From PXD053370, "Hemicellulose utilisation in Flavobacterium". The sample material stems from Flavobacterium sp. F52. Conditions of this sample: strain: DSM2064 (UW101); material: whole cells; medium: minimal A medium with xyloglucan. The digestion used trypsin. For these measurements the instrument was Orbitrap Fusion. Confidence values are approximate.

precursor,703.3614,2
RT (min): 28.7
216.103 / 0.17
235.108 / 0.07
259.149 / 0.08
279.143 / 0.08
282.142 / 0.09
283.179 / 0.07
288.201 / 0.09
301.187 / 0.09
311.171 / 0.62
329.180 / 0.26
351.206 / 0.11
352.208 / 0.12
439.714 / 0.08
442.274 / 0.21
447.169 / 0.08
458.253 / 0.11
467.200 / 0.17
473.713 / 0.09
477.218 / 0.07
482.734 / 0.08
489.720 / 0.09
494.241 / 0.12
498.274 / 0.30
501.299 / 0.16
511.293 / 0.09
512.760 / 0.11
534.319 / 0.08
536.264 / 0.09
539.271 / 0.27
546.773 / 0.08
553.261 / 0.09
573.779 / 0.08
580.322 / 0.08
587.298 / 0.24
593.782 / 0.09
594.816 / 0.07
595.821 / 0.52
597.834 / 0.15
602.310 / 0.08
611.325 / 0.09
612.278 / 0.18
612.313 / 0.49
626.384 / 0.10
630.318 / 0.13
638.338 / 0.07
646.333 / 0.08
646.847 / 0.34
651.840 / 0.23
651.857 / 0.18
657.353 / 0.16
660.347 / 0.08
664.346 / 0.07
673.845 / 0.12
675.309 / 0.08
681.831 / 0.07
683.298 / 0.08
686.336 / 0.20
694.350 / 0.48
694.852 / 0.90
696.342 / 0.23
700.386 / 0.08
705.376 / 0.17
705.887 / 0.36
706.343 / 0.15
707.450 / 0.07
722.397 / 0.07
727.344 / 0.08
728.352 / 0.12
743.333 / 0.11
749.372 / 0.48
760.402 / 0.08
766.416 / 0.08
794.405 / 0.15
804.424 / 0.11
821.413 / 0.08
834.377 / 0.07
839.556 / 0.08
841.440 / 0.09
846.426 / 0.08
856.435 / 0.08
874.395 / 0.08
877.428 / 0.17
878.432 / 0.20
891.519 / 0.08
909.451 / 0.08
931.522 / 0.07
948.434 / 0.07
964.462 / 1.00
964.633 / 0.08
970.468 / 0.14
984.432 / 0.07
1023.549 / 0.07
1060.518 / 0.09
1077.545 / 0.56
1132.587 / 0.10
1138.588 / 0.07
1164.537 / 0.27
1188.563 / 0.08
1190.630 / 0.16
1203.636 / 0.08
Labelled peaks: 351.21 is y3 +FGK, 498.27 is y4 +F, 612.31 is y5 +N, 749.37 is y6 +H, 877.43 is y7 +Q, 964.46 is y8 +S, 482.73 is y8^2, 1077.55 is y9 +L, 539.27 is y9^2, 1190.63 is y10 +I, 595.82 is y10^2, 646.33 is y11^2 +T, 329.18 is b3 +NTI, 442.27 is b4 +L, 657.35 is b6 +SQ, 794.41 is b7 +H, 630.32 is b11^2, 1060.52 is y9-NH3, 587.30 is y10-NH3^2, 311.17 is b3-H2O, 511.29 is b5-H2O, 301.19 is a3, 766.42 is a7, 694.35 is p-H2O^2, 694.85 is p-NH3^2, 467.20 is int(SQHN)
Interpretation: NTILSQHNFFGK
Probability correct: 99%
Not ruled out: none close
Elemental formula: C64H96N18O18
Mass error: -4.8 ppm
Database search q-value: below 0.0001
Measured neutral mass: 1404.708 Da